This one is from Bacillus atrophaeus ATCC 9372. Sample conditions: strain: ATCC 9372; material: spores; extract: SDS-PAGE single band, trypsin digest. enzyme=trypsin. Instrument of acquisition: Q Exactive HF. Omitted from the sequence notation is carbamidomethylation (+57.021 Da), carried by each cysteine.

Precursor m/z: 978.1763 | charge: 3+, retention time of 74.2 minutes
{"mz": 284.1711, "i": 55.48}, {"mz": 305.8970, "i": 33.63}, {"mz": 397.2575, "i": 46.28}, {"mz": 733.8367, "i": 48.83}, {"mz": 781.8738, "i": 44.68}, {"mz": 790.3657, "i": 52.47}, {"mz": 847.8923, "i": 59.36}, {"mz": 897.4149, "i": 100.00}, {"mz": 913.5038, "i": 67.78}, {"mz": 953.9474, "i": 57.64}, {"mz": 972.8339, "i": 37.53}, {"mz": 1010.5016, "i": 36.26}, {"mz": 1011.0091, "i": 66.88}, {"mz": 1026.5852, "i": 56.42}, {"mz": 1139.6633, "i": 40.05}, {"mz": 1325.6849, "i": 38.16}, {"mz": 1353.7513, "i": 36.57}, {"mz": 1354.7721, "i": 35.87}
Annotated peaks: 284.17 (y2 +HK) | 397.26 (y3 +I) | 913.50 (y8) | 1026.59 (y9 +L) | 1139.66 (y10 +L) | 1353.75 (y12 +DV) | 733.84 (b13++) | 790.37 (b14++ +L) | 847.89 (b15++ +D) | 897.41 (b16++ +V) | 953.95 (b17++ +L) | 1010.50 (b18++ +L) | 781.87 (b14-NH3++) | 1011.01 (b18++ M+1)
Leading candidate: VADRNTGHNEEDKLDVLLSTQTVIHK, 0.90
Mods: none | Monoisotopic mass: 2931.5050 Da | Mass error: +0.7 ppm | Bonds covered: 8 of 25 | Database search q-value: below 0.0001 | Protein's organism: Bacillus atrophaeus | Precursor neutral mass: 2931.507 Da | Order not fixed by the main ion series: V1-K13, S19-V23, H25-K26